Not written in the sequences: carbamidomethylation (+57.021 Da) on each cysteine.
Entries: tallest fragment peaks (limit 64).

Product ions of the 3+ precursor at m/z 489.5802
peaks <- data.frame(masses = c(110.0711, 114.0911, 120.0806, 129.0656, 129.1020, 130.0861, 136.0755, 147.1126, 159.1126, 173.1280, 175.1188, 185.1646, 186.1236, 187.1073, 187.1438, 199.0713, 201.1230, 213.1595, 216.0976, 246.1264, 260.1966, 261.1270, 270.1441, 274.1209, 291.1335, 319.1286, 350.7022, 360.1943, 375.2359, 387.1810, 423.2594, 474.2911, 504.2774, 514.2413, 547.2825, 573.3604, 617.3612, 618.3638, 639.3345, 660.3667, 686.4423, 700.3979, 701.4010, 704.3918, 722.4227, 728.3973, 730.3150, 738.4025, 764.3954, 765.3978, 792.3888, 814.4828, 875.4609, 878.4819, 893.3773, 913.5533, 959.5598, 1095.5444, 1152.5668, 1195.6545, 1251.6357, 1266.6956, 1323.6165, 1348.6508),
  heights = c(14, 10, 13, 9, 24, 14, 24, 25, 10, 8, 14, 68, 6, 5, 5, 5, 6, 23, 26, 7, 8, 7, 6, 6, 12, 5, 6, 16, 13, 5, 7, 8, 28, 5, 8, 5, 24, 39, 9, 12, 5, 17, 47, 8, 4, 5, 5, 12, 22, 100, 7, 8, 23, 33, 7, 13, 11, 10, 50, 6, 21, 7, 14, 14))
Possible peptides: {"TNVGGYHVTDYLK": "confident, 99%"}
Molecular formula: C66H99N17O21 | Calculated mass: 1465.7201 Da | Cleavages seen: 9 of 12 | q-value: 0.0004 | Order not fixed by the main ion series: T1-N2, G5-Y6, T9-D10
Ions assigned:
* 110.0711 = imm. H
* 129.1020 = y1-H2O+
* 130.0861 = y1-NH3+
* 136.0755 = imm. Y
* 147.1126 = y1+
* 199.0713 = b2-NH3+
* 216.0976 = b2+
* 260.1966 = y2+
* 423.2594 = y3+
* 639.3345 = y5+
* 738.4025 = y6+
* 875.4609 = y7+
* 1095.5444 = y9+
* 1152.5668 = y10+
* 1251.6357 = y11+
* 1348.6508 = y12-NH3+

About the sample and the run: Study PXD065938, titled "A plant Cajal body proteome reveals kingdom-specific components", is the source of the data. Origin (species): Nicotiana benthamiana. Conditions of this sample: material: leaf nuclear fractions and isolated Cajal bodies; extract: fluorescence-activated sorted nuclei and particles, crosslink reversed; method: label-free, Orbitrap Exploris 480, top20 HCD; pooled peak list. The enzyme used for digestion was trypsin. Peaks come from MaxQuant's processed lists, in which most multiply charged fragments are given as 1+.